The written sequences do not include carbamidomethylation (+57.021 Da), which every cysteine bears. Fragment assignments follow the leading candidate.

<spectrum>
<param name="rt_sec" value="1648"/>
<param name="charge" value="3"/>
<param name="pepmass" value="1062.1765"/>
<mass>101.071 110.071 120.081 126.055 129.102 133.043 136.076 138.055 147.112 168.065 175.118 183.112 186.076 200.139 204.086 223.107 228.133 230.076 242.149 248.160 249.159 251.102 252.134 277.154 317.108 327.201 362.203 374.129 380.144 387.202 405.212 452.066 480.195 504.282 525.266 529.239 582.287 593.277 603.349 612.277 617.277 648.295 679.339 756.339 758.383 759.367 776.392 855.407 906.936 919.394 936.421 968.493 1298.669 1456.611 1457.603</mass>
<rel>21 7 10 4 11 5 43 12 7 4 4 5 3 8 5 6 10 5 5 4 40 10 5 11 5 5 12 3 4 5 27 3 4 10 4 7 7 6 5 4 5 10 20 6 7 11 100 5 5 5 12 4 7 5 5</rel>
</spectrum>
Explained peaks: 147.11 (y1), 248.16 (y2), 362.20 (y3), 525.27 (y4), 582.29 (y5), 679.34 (y6), 776.39 (y7), 936.42 (y8), 1456.61 (y13), 277.15 (b2), 405.21 (b3), 504.28 (b4), 603.35 (b5), 129.10 (y1-H2O), 758.38 (y7-H2O), 759.37 (y7-NH3), 919.39 (y8-NH3), 387.20 (b3-H2O), 249.16 (a2), 200.14 (QV-CO internal), 228.13 (QV internal), 230.08 (ND internal), 242.15 (IQ internal), 252.13 (PPG internal), 317.11 (SND internal), 327.20 (QVV internal), 374.13 (GSND internal), 480.20 (HNNN internal), 529.24 (PPGYN internal), 101.07 (immonium Q), 110.07 (immonium H), 120.08 (immonium F), 133.04 (immonium C(cam)), 136.08 (immonium Y), 1457.60 (y13 iso1)
Plausible peptides:
* YIQVVYLHNNNISAVGSNDFCPPGYNTK, 0.90
Modified residues: only the fixed ones
Chemical formula: C142H210N38O44S
Monoisotopic mass: 3183.5084 Da
Mass error: -0.2 ppm
Bonds covered: 13 of 27
Protein: Decorin (DCN, O46542)
Neutral mass: 3183.508 Da
Order not fixed by the main ion series: Y1-I2, Y6-V15, G16-F20

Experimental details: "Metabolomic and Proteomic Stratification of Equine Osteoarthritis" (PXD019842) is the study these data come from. The sample comes from Equus caballus. The proteins underwent trypsin digestion. Instrument: Q Exactive.